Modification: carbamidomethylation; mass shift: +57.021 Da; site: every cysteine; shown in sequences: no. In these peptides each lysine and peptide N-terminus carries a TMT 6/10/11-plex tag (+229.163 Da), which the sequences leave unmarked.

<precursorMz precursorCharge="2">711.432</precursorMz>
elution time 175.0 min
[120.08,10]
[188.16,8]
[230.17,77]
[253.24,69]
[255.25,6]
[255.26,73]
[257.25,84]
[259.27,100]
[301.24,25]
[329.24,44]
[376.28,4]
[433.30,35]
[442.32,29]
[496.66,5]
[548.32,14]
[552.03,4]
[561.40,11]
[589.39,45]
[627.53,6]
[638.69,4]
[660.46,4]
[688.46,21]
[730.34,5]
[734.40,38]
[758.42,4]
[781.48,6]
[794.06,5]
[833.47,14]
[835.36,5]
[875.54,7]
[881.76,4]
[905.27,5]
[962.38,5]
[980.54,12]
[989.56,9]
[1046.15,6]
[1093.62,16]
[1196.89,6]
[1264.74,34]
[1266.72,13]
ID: VLFVWN[Deamidated]GK (secure)
Mods: deamidation on N6; Elemental formula: C64[13C]8H110N12[15N]2O15; Theoretical neutral mass: 1420.8484 Da; Bond coverage: 7 of 7; From protein: Advillin (MGAL_10B091153, A0A8B6C2D1); Location: 190-197; Stretches of unproven order: none
Peak labels:
immonium F 120.08
cleaved tag 230.17
a1 301.24
b1 329.24
y1 376.28
y2 433.30
b2 442.32
y3 548.32
a3 561.40
b3 589.39
a4 660.46
b4 688.46
y4 734.40
y5 833.47
y6 980.54
b6 989.56
y7 1093.62

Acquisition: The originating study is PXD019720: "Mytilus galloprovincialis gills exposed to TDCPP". The sample comes from Mytilus galloprovincialis. Conditions of this sample: run type: fraction series; material: gills; mixed conditions: control, solvent control (acetone) and TDCPP 10 µg/L at 7 and 28 days; extract: high pH reversed-phase peptide fraction; fraction: fraction 8. Cleavage enzyme: trypsin. Which instrument? LTQ Orbitrap Elite.